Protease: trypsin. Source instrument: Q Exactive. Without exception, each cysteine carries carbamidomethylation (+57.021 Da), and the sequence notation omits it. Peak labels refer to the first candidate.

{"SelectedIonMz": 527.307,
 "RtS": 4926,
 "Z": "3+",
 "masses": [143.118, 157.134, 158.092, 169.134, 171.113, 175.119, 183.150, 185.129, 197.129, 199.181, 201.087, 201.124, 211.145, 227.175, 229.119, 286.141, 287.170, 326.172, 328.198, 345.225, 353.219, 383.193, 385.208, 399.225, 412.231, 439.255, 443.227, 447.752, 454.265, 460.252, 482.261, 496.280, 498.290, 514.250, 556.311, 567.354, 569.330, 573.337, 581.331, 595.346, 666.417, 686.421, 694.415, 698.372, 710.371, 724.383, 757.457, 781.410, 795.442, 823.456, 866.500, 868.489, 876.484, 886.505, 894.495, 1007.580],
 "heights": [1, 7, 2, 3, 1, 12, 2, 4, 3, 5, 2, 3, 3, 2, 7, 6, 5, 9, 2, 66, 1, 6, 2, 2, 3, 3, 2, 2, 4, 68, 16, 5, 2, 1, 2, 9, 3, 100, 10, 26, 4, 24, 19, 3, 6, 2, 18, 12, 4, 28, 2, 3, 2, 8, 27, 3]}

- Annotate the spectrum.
  y1 175.119; y3 345.225; y4 460.252; y5 573.337; y5^2+ 287.170; y6 686.421; y7 757.457; y8 886.505; b2 211.145; b4 439.255; b5 496.280; b6 595.346; b7 694.415; b8 823.456; b9 894.495; b10 1007.580; y1-NH3 158.092; y3-NH3 328.198; y4-NH3 443.227; y5-NH3 556.311; y8-H2O 868.489; b9-H2O 876.484; a2 183.150; a6 567.354; a7 666.417; a9 866.500; internal GI-CO 143.118; internal AI-CO 157.134; internal PV-CO 169.134; internal GI 171.113; internal AI 185.129; internal PV 197.129; internal II-CO 199.181; internal EA 201.087; internal VE-CO 201.124; internal II 227.175; internal VE 229.119; internal VEG 286.141; internal PVE 326.172; internal PVEG 383.193; internal VEGV 385.208; internal VVEA 399.225; internal PVEGV 482.261; internal PVEGVV 581.331

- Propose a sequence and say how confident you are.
    LPVEGVVEAIIDGIR 99%